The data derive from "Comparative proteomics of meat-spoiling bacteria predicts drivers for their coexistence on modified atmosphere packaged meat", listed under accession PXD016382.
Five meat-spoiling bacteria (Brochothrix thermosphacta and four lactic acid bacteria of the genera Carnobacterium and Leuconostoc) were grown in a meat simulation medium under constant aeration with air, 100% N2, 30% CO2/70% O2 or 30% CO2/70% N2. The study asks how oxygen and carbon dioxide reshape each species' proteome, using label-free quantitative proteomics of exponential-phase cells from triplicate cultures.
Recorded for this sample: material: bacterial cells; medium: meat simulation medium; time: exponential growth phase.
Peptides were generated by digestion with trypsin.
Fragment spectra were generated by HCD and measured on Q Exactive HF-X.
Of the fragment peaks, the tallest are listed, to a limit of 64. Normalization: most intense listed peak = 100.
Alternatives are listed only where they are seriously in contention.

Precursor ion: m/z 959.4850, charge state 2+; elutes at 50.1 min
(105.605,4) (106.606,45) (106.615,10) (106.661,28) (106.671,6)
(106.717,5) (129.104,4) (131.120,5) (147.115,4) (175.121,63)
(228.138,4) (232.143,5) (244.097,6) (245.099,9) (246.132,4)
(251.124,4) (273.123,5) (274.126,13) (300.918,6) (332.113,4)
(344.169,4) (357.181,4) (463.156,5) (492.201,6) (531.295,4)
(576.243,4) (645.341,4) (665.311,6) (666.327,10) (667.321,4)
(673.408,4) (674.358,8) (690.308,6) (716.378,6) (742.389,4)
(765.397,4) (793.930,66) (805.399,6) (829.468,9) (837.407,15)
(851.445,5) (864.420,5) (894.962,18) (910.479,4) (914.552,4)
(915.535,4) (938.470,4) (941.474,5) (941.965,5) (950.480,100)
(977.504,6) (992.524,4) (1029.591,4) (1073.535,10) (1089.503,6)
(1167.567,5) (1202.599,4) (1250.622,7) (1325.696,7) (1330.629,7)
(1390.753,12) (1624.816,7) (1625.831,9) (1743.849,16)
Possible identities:
  ESDMILRDEIANAGLDR - secure, 99%
Modifications: none | Chemical formula: C78H132N24O30S | Mass error: +15.2 ppm | Share of listed intensity explained: 51% | Bonds covered: 11 of 16 | Organism: Carnobacterium divergens | Observed mass: 1916.955 Da
Peak assignments:
175.121: y_1
273.123: y_2-NH3
332.113: b_3
357.181: int AGLD
463.156: b_4
531.295: y_5
576.243: b_5
645.341: y_6
716.378: y_7
793.930: y_14++
829.468: y_8
851.445: y_15++
894.962: y_16++
941.474: y_9-NH3
950.480: p-H2O++
1073.535: y_10
1089.503: b_9
1202.599: b_10
1325.696: y_12-NH3
1743.849: b_16